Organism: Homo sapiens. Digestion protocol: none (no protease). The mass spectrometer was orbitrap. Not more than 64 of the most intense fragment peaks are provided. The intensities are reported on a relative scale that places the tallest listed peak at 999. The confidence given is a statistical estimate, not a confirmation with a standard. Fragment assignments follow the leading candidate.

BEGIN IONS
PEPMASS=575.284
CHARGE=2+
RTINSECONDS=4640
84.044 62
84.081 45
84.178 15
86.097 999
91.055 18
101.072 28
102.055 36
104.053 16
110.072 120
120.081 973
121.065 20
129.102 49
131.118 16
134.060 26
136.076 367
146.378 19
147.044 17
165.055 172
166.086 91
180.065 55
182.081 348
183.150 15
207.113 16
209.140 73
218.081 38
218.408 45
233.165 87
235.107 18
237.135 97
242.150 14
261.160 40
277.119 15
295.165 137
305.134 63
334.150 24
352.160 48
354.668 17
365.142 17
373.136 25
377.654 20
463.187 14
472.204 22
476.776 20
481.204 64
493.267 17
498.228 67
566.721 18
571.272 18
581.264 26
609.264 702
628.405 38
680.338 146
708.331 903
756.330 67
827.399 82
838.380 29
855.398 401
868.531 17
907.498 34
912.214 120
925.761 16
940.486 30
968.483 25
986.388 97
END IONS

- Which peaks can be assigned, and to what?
  y1 = 182.081, y2 = 295.165, b2 = 237.135, b3 = 352.160, b4 = 481.204, b5 = 609.264, b5++ = 305.134, b6 = 708.331, b6++ = 354.668, b7 = 855.398, b8 = 968.483, b3-H2O = 334.150, b7-NH3 = 838.380, a2 = 209.140, a5 = 581.264, a6 = 680.338, a7 = 827.399, a8 = 940.486, internal-FL-CO = 233.165, internal-FL = 261.160, internal-DEQ = 373.136, internal-VDEQ = 472.204, E-H2O immonium = 84.044, L/I immonium = 86.097, Q immonium = 101.072, E immonium = 102.055, H immonium = 110.072, F immonium = 120.081, Y immonium = 136.076

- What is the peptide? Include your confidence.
  - HVDEQVFLY - 99%

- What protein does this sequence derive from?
  E3 SUMO-protein ligase ZBED1 (ZBED1, O96006), residues 640 to 648.

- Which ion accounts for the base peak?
  The peak at m/z 86.097 is assigned to L/I immonium, which represents the immonium ion of leucine or isoleucine.

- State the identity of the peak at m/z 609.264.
  m/z 609.264 is identified as b5, representing the first 5 residues (HVDEQ), charge 1+.